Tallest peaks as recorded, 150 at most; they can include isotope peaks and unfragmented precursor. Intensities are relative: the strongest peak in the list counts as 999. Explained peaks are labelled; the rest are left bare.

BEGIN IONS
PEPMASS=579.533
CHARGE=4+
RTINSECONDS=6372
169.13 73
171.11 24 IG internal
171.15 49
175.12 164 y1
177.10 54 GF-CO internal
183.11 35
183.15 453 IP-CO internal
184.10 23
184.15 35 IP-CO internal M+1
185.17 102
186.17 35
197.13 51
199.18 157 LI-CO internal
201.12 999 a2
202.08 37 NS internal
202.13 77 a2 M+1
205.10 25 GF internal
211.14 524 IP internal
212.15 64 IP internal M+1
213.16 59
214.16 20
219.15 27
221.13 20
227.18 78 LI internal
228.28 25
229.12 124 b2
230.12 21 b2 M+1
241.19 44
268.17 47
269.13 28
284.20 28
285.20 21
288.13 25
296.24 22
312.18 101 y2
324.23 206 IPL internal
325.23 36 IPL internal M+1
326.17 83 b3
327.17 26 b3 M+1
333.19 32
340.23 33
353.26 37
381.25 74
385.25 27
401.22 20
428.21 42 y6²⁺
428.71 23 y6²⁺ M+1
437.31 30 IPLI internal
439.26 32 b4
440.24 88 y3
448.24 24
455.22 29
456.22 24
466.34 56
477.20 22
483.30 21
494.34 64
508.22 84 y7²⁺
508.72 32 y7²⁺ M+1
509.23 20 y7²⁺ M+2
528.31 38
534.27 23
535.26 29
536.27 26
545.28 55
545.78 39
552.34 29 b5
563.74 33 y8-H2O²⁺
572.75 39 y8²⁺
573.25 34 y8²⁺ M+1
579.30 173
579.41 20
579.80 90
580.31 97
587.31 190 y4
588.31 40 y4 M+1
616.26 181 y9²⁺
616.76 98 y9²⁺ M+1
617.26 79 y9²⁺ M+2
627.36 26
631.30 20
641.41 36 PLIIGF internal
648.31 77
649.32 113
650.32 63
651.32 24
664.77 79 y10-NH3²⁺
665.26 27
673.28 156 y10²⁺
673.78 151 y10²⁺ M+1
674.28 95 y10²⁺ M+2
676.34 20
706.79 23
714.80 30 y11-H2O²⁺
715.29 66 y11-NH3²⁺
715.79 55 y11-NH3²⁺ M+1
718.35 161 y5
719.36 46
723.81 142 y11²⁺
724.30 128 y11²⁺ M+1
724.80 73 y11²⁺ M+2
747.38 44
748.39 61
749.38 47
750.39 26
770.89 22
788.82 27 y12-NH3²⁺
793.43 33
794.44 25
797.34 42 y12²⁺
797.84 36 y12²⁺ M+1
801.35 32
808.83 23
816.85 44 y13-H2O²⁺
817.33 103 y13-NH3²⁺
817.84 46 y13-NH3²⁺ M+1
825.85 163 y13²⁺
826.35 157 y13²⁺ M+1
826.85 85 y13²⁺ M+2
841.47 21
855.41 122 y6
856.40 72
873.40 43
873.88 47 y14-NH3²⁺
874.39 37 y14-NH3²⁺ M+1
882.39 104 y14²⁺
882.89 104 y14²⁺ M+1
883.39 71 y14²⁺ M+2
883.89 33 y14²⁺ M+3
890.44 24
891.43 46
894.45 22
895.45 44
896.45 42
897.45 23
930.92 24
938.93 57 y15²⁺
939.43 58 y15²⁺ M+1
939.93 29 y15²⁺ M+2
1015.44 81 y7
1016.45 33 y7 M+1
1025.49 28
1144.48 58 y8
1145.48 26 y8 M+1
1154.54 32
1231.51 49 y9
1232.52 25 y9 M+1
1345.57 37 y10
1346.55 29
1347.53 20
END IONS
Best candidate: DIPLIIGFTNSEC(cam)HMFQHR, secure
Formula: C102H155N29O29S2
Calculated monoisotopic mass: 2314.0987 Da
Bond coverage: 17 of 18
Protein match: Carboxylic ester hydrolase (JHE, Q8WSJ5)
Protein positions: 348-366
Organism: Bombyx mori
Observed mass: 2314.103 Da
Probably co-isolated: VLATPVEEFVNSNWK, charge 3, m/z 578.30; its peaks: 213.16 b2; 284.20 b3; 333.19 y2; 385.25 b4; 534.27 y4; 648.31 y5; 747.38 y6; 894.45 y7

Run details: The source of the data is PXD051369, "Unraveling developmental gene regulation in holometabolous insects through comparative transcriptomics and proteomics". This sample is of Bombyx mori origin. Sample conditions: material: whole animal; time: pupa, day 3 post-pupation; stage: pupa. Digestion: trypsin. Mass spectrometer Orbitrap Exploris 480, fragmentation HCD.